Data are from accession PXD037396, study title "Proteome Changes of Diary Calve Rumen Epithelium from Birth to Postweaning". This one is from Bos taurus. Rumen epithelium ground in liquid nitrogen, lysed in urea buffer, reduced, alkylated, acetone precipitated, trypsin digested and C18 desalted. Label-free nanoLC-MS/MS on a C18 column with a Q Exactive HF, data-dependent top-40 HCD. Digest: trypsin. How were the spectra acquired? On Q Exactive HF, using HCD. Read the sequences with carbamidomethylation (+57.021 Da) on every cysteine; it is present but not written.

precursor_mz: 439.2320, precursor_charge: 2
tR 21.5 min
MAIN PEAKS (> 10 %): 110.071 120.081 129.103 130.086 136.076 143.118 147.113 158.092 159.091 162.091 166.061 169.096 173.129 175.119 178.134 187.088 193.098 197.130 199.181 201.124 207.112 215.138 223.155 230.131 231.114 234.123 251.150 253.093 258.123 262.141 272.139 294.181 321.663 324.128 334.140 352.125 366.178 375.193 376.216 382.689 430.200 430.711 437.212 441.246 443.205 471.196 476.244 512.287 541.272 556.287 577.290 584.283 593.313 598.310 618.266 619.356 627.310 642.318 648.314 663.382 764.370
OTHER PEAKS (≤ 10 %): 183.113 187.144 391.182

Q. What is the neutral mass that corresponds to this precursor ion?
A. 876.449 Da, where the mass equals 2 times (m/z − 1.00728).

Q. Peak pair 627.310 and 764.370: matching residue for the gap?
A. Taking the difference yields 137.060, in agreement with histidine (H), residue mass 137.059.

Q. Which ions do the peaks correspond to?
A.
mz,ion
147.11,y1+
294.18,y2+
441.25,y3+
512.29,y4+
627.31,y5+
764.37,y6+
382.69,y6++
251.15,b2+
366.18,b3+
437.21,b4+
584.28,b5+
129.10,y1-H2O+
130.09,y1-NH3+
223.16,a2+
556.29,a5+
324.13,internal-HDA
334.14,internal-DAF
471.20,internal-HDAF
110.07,immonium H
120.08,immonium F

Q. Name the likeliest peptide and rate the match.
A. LHDAFFK
Match confidence: confident

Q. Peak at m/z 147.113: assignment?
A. Peak m/z 147.113 -> y1+: the last residue (K), charge 1+.

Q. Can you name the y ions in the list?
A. y1, y2, y3, y4, y5 and y6.

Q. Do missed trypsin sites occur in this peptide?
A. No site was missed.

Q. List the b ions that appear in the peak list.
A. b2, b3, b4 and b5.